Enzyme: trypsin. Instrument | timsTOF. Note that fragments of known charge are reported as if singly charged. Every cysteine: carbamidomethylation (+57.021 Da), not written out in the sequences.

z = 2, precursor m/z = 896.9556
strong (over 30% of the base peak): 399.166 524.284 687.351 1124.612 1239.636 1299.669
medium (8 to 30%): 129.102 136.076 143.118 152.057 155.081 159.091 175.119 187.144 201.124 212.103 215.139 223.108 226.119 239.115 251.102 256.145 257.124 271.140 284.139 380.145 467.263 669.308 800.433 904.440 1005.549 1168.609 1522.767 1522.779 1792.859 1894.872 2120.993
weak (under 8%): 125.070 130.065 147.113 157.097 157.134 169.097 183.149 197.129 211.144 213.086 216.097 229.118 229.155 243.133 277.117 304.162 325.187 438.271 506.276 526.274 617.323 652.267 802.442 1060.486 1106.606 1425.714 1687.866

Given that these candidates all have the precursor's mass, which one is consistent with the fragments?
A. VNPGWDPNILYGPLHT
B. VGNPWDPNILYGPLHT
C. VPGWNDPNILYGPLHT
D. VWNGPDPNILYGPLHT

Best fit: B

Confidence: 99%
Peak labels: 129.102 is a2 | 136.076 is imm(Y) | 155.081 is internal GP | 157.097 is b2 | 159.091 is imm(W) | 183.149 is internal PL-CO | 211.144 is internal PL | 212.103 is internal NP | 213.086 is internal DP | 239.115 is y2-H2O | 256.145 is internal PW-CO | 257.124 is y2 | 271.140 is b3 | 284.139 is internal PW | 325.187 is internal PNI | 399.166 is internal PWD | 438.271 is internal PNIL | 467.263 is y4 | 506.276 is y5-H2O | 524.284 is y5 | 652.267 is b6-NH3 | 669.308 is b6 | 687.351 is y6 | 800.433 is y7 | 1106.606 is y10-H2O | 1124.612 is y10 | 1239.636 is y11 | 1425.714 is y12 | 1522.767 is y13